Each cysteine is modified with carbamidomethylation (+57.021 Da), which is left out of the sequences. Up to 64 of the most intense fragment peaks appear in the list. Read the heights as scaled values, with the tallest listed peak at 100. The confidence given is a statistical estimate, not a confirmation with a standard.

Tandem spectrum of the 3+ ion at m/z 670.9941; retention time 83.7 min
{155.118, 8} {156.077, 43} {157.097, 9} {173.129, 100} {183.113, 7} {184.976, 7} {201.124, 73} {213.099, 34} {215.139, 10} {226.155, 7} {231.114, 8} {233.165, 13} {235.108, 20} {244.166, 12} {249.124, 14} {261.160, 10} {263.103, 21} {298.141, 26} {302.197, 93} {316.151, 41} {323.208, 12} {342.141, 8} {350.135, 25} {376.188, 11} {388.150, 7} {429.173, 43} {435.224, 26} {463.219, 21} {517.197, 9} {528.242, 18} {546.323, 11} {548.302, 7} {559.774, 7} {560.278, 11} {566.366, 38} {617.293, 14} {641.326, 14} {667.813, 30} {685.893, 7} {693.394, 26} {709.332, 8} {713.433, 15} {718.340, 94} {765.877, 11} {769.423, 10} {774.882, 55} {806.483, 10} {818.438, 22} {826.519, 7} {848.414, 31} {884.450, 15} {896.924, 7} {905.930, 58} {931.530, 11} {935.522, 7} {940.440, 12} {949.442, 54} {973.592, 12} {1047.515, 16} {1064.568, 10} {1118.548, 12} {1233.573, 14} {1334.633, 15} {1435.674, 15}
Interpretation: LSDFLTTDAYDKLVSEGH, 99%
Precursor error: +1.1 ppm
Share of listed intensity explained: 73%
Bond coverage: 17 of 17
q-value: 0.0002
From protein: Malate synthase (WBGene00094831, A0A8R1YA72)
Protein positions: 952-969
Residues whose order the peaks leave open: none
Fragment annotation:
{155.118, 8} [?] {156.077, 43} [y1] {157.097, 9} [?] {173.129, 100} [a2] {183.113, 7} [b2-H2O] {184.976, 7} [?] {201.124, 73} [b2] {213.099, 34} [y2] {215.139, 10} [LT internal] {226.155, 7} [?] {231.114, 8} [?] {233.165, 13} [FL-CO internal] {235.108, 20} [AY internal] {244.166, 12} [?] {249.124, 14} [?] {261.160, 10} [FL internal] {263.103, 21} [DF internal] {298.141, 26} [b3-H2O] {302.197, 93} [?] {316.151, 41} [b3] {323.208, 12} [?] {342.141, 8} [y3] {350.135, 25} [SDF internal] {376.188, 11} [DFL internal] {388.150, 7} [?] {429.173, 43} [y4] {435.224, 26} [a4] {463.219, 21} [b4] {517.197, 9} [?] {528.242, 18} [y5] {546.323, 11} [?] {548.302, 7} [?] {559.774, 7} [y10++] {560.278, 11} [?] {566.366, 38} [?] {617.293, 14} [y11++] {641.326, 14} [y6] {667.813, 30} [y12++] {685.893, 7} [?] {693.394, 26} [?] {709.332, 8} [y13-H2O++] {713.433, 15} [?] {718.340, 94} [y13++] {765.877, 11} [y14-H2O++] {769.423, 10} [y7] {774.882, 55} [y14++] {806.483, 10} [?] {818.438, 22} [?] {826.519, 7} [?] {848.414, 31} [y15++] {884.450, 15} [y8] {896.924, 7} [y16-H2O++] {905.930, 58} [y16++] {931.530, 11} [?] {935.522, 7} [?] {940.440, 12} [y17-H2O++] {949.442, 54} [y17++] {973.592, 12} [?] {1047.515, 16} [y9] {1064.568, 10} [?] {1118.548, 12} [y10] {1233.573, 14} [y11] {1334.633, 15} [y12] {1435.674, 15} [y13]

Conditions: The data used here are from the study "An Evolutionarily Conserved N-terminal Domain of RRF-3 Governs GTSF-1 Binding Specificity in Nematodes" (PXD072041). Species in the dataset: Caenorhabditis briggsae and Pristionchus pacificus. Experimental condition: material: whole animals (gravid adults); genotype: wild type; treatment: IgG control (rabbit IgG); time: adult; extract: immunoprecipitation. Cleaved with trypsin. Tandem mass spectra were obtained on Q Exactive Plus by means of HCD fragmentation.